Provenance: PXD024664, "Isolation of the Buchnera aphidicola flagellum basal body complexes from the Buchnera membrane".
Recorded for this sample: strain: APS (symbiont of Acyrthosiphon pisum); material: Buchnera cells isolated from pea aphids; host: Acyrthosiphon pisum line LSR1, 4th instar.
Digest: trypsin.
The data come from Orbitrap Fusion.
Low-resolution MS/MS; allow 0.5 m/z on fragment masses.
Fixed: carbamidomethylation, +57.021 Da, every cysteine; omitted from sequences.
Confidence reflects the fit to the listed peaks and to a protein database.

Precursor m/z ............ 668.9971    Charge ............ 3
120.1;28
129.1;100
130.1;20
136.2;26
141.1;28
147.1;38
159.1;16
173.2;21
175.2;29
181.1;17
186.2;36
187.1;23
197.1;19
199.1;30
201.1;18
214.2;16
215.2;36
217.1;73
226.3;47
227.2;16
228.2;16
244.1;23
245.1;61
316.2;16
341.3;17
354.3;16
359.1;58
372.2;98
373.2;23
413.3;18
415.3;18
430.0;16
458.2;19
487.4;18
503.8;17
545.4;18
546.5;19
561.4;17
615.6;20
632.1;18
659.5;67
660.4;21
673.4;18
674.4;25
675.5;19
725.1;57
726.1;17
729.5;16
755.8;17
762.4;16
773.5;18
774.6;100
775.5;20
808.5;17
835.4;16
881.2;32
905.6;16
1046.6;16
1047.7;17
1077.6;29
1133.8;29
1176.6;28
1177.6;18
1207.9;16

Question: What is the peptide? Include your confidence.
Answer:
* DENVVDAEFEEIKDPKK (0.99)

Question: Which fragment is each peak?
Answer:
y1 147.1
y3 372.2
y4 487.4
y10^2+ 632.1
y12^2+ 725.1
y13^2+ 774.6
y15^2+ 881.2
b2 245.1
b3 359.1
b4 458.2
y1-H2O 129.1
y3-H2O 354.3
b14-H2O^2+ 808.5
a2 217.1
immonium F 120.1
y3 M+1 373.2

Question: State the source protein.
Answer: Chaperone protein DnaK (dnaK, O32464), residues 621 to 637.

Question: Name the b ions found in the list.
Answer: b2, b3 and b4.